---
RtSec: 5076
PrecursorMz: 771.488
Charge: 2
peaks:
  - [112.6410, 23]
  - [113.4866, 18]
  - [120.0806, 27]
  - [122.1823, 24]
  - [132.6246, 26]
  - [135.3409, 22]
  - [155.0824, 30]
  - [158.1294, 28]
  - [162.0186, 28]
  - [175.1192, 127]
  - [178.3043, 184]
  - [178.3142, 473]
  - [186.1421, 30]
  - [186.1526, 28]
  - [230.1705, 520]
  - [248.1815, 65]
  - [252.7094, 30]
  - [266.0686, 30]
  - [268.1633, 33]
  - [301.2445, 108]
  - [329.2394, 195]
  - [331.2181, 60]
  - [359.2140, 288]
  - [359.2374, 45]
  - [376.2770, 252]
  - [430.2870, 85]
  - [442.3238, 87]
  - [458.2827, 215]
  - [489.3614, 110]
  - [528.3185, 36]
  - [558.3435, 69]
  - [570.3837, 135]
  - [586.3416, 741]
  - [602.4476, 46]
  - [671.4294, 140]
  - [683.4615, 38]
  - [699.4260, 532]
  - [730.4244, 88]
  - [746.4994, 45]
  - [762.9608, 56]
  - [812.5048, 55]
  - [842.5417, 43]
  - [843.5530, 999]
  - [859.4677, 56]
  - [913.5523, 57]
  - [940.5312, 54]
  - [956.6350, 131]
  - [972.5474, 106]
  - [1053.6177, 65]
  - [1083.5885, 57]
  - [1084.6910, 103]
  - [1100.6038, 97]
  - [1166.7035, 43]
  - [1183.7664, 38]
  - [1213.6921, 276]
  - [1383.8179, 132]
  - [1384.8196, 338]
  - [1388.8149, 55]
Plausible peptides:
#1 (+229.16)-EVQLPGSLLK(+229.16) [0.60]
#2 (+229.16)-EVQIPGSLLK(+229.16) [0.40]
Mass alone cannot separate the I and L versions.
Peak identities (first sequence):
ion	m/z
y6	843.5530
b3	586.3416
b4	699.4260
intact tag	230.1705
b1	359.2140
y1	376.2770
b2	458.2827
a4	671.4294
y7	956.6350
y2	489.3614
y8	1084.6910
a2	430.2870
a3	558.3435
b8	1053.6177
a1	331.2181
b7	940.5312
y3	602.4476
y5	746.4994
b9	1166.7035
y9	1183.7664
int(PG)	155.0824
Another precursor seems to contribute: (+229.16)-VLQLETAAGAAIR [z=2] - y1 175.1192, b2 442.3238, b3 570.3837, y8 730.4244, b5 812.5048, y9 859.4677, b6 913.5523, y10 972.5474, y11 1100.6038, y12 1213.6921

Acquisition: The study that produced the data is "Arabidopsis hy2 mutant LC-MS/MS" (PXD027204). Taxon: Arabidopsis thaliana. The study asks how the phytochromobilin synthase gene HY2 takes part in the salt stress response of Arabidopsis. Seedlings of wild type (Col-4) and the hy2 mutant were treated with 200 mM NaCl or water (mock) for 5 h. Proteins were compared by TMT6-labelled quantitative proteomics with peptide pre-fractionation. Recorded for this sample: strain: Col-4; material: seedlings; genotype: wild type; medium: half-strength Murashige and Skoog, 1% sucrose, agar; fraction: 5. Cleavage enzyme: trypsin. Note that the data were acquired on Orbitrap Fusion Lumos with HCD fragmentation.